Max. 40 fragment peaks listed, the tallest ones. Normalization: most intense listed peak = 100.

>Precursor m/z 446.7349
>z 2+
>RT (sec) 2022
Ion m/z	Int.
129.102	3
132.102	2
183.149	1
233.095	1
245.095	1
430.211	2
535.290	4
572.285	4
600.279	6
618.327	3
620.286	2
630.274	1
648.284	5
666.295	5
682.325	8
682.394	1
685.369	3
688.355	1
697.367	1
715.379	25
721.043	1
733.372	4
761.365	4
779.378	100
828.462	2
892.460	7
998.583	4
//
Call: IPM[Oxidation]GKSML
Confidence in the match: probable
Close rivals: none close
Mods: oxidation on M3
Formula: C38H69N9O11S2
Monoisotopic mass: 891.4558 Da
Intensity explained: 83%
Bonds covered: 4 of 7
Precursor neutral mass: 891.455 Da
What each peak is: 132.102 (y1), 535.290 (y5), 682.325 (y6), 779.378 (y7), 761.365 (b7), 618.327 (y6-CH4SO), 715.379 (y7-CH4SO), 697.367 (b7-CH4SO), 183.149 (a2), 733.372 (a7), 892.460 (parent), 245.095 (int PM[Oxidation]), 430.211 (int PM[Oxidation]GK), 648.284 (int PM[Oxidation]GKSM)

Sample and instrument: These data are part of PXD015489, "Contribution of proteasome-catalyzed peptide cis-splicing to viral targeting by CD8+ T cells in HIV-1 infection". Taxon: Homo sapiens. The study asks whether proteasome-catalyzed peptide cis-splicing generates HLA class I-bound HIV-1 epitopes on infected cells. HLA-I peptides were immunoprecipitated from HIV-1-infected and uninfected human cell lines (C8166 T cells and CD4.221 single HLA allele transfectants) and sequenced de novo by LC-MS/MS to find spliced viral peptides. Conditions of this sample: strain: C8166; material: T cell line cells; treatment: HIV-1 IIIB infection; extract: HLA class I-bound peptides (W6/32 immunoprecipitation). These are peptides measured without any protease digest. Run on Orbitrap Fusion Lumos.